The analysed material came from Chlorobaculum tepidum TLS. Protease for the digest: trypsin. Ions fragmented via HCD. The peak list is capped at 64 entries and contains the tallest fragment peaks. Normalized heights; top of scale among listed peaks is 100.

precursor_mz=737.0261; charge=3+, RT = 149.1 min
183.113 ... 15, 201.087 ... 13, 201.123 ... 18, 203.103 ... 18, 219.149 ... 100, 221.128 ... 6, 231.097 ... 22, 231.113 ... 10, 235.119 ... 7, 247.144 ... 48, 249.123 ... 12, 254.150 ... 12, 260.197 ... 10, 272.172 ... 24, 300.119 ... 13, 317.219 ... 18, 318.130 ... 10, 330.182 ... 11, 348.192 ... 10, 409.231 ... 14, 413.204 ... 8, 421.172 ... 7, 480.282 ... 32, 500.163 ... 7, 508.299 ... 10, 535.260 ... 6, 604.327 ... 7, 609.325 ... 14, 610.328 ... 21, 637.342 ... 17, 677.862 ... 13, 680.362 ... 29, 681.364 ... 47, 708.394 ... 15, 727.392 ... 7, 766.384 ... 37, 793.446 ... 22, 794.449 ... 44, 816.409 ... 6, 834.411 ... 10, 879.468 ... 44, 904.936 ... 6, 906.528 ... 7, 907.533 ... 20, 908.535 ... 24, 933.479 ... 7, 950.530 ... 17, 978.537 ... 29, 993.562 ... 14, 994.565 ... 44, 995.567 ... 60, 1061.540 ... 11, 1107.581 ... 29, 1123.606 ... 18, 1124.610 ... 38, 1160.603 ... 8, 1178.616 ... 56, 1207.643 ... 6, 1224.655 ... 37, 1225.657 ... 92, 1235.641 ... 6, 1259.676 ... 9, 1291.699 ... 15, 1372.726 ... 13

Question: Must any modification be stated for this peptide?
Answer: The answer is no.

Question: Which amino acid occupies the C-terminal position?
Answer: R = arginine.

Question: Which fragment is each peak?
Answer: y2 at 272.172; y3 at 409.231; y4 at 508.299; y5 at 637.342; y6 at 766.384; y7 at 879.468; y8 at 978.537; y9 at 1107.581; y10 at 1178.616; y11 at 1291.699; y16++ at 904.936; b2 at 201.123; y10-H2O at 1160.603; b2-H2O at 183.113; b3-H2O at 254.150

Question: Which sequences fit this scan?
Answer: LSAEGTDDEIAEVIEEVHPR
Estimated confidence: 0.99

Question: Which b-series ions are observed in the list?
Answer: b2.